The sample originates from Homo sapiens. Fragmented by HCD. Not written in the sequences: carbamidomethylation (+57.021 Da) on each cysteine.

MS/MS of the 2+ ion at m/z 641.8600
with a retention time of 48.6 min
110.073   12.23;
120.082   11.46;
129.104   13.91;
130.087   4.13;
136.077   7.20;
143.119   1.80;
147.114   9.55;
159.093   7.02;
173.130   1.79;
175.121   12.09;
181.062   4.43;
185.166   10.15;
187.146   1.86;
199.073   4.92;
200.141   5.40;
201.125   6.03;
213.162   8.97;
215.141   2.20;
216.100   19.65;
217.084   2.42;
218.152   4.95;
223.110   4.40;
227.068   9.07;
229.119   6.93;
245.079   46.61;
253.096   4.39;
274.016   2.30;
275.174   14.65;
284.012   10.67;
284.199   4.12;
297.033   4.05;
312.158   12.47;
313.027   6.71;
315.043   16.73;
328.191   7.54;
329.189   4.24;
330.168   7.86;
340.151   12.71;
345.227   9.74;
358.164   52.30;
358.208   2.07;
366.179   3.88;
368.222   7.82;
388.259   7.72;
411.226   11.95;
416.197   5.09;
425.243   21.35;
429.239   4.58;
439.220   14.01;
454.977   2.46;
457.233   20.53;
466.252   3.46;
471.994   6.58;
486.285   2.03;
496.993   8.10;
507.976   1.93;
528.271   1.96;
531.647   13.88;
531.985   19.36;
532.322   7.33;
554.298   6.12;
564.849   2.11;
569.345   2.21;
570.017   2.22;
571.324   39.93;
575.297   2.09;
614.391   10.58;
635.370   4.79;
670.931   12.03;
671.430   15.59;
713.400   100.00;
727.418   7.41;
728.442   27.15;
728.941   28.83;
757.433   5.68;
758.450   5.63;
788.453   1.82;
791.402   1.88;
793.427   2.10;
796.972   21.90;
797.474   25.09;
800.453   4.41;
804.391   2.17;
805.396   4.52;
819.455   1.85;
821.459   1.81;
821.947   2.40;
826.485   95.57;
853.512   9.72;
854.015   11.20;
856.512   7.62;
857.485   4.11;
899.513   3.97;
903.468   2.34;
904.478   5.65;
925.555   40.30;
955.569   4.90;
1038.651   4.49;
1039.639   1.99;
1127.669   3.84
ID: EDIVIAAPEGLR
ID confidence: 99%
Modified residues: none
Precursor mass error: +9.8 ppm
Bond coverage: 7 of 11
Source protein: 2-Hydroxyacid oxidase 2 (HAO2, Q9NYQ3)
Position in protein: 114-125
Measured neutral mass: 1281.705 Da
Marked peaks:
175.121	y1
185.166	internal-IV-CO
201.125	internal-DI-CO
213.162	internal-IV
217.084	a2
227.068	b2-H2O
229.119	internal-DI
245.079	b2
284.199	internal-VIA
328.191	internal-DIV
330.168	a3
340.151	b3-H2O
345.227	y3
358.164	b3
429.239	a4
439.220	b4-H2O
457.233	b4
554.298	y5-NH3
571.324	y5
713.400	y7
826.485	y8
925.555	y9